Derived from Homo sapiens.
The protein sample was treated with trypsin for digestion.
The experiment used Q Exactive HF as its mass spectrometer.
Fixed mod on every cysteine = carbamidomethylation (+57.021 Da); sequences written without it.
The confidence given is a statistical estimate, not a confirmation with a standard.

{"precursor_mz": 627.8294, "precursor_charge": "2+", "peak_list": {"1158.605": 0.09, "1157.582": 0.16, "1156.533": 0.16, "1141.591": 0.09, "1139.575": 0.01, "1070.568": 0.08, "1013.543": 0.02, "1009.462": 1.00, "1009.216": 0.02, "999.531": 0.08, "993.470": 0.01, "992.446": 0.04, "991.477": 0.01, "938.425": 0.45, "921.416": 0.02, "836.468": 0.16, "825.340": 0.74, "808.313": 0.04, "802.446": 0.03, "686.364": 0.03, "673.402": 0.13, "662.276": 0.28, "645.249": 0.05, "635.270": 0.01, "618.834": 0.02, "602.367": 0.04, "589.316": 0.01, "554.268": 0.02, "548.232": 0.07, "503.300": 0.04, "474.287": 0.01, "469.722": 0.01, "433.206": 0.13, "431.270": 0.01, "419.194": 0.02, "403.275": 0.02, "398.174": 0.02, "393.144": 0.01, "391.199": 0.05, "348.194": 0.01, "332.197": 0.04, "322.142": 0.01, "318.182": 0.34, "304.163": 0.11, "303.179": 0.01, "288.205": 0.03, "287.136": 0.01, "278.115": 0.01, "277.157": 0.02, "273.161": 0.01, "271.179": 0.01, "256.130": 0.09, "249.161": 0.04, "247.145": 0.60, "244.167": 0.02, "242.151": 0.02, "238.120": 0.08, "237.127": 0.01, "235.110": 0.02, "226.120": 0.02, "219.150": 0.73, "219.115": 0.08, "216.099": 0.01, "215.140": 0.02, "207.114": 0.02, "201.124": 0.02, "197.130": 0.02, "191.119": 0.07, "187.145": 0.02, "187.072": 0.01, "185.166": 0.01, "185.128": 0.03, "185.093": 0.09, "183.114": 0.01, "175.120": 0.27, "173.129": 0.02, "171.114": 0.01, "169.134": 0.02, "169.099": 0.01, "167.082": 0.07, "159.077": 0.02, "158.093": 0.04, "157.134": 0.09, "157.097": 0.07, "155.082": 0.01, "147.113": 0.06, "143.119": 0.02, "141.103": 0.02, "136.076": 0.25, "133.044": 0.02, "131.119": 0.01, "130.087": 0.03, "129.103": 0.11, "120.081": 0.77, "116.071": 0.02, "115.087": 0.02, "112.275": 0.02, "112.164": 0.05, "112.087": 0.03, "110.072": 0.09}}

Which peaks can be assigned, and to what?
{"112.09": "Imm-R-NH3", "136.08": "Imm-Y", "157.10": "a2", "158.09": "y1-NH3", "167.08": "b2-H2O", "175.12": "y1", "185.09": "b2", "238.12": "b3-H2O", "256.13": "b3", "271.18": "y2-NH3", "288.21": "y2", "391.20": "a4", "419.19": "b4", "503.30": "y4", "602.37": "y5", "673.40": "y6", "836.47": "y7", "999.53": "y8", "1070.57": "y9"}

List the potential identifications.
PSAYYAVSQLR
Certainty: 99%

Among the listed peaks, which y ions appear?
y1, y2, y4, y5, y6, y7, y8 and y9.

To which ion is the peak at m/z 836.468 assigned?
That's y7 at m/z 836.468, in other words the last 7 residues (YAVSQLR), charge 1+.

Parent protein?
Laminin subunit beta-3 (LAMB3, Q13751), residues 235 to 245.

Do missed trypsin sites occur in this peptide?
No missed cleavages.